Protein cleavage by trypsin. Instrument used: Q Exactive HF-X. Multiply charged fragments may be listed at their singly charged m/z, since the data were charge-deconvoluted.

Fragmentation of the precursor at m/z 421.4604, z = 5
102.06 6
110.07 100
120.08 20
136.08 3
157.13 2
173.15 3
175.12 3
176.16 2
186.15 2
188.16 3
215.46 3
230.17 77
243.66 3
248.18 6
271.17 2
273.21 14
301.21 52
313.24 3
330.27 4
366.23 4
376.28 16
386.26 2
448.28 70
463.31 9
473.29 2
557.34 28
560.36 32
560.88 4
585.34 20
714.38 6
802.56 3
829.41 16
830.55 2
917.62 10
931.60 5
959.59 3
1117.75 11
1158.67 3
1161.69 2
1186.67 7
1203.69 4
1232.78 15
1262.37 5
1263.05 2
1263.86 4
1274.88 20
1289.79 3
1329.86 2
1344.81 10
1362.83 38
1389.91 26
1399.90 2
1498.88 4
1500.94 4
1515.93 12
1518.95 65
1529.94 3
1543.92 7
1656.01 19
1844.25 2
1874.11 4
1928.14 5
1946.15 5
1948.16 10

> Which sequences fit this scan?
(+229.16)-AFHEDK(+229.16)K(+229.16)PSK(+229.16)
P(correct): 0.99

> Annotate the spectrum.
110.07 = imm. H, 230.17 = cleaved tag, 448.28 = b2+, 1518.95 = y7+, 301.21 = b1+, 560.36 = y3+, 557.34 = a3+, 1389.91 = y6+, 120.08 = imm. F, 1274.88 = y5+, 585.34 = b3+, 1656.01 = y8+, 376.28 = y1+, 829.41 = b5+, 273.21 = a1+, 1515.93 = a7+, 917.62 = y4+, 463.31 = y2+, 1186.67 = b6+, 1543.92 = b7+, 714.38 = b4+, 102.06 = imm. E, 1500.94 = y7-H2O+, 959.59 = internal-EDK(+229.16)K(+229.16), 1158.67 = a6+, 473.29 = internal-DK(+229.16), 830.55 = internal-DK(+229.16)K(+229.16)

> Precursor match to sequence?
Computed m/z 421.4605, giving -0.2 ppm error.

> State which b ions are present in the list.
b1, b2, b3, b4, b5, b6 and b7.